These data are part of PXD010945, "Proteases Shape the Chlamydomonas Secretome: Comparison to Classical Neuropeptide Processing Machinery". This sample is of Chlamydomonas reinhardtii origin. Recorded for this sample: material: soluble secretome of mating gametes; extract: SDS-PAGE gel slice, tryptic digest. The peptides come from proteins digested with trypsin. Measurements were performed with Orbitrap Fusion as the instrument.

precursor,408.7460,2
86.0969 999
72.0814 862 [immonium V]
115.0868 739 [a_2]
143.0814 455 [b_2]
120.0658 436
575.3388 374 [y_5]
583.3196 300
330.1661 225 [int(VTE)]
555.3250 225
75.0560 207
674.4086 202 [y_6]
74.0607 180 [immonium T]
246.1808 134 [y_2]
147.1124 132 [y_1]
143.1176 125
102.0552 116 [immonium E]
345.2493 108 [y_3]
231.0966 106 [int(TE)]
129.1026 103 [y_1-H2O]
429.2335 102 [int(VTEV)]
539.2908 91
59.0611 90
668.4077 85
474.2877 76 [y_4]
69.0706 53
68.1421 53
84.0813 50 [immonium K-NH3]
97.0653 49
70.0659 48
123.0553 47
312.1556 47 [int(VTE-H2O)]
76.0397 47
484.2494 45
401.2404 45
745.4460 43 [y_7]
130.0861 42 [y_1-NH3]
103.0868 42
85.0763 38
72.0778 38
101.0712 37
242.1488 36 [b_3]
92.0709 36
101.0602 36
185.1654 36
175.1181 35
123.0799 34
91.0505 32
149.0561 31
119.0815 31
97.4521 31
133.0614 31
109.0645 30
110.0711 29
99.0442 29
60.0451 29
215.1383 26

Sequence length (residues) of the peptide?
8 residues in total.

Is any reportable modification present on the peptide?
No modifications to list.

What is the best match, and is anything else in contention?
AAVTEVVK - high

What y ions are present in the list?
y1, y2, y3, y4, y5, y6 and y7.

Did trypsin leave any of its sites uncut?
No missed cleavages.

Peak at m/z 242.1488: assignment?
The annotation at m/z 242.1488 is b_3, which stands for the first 3 residues (AAV), charge 1+.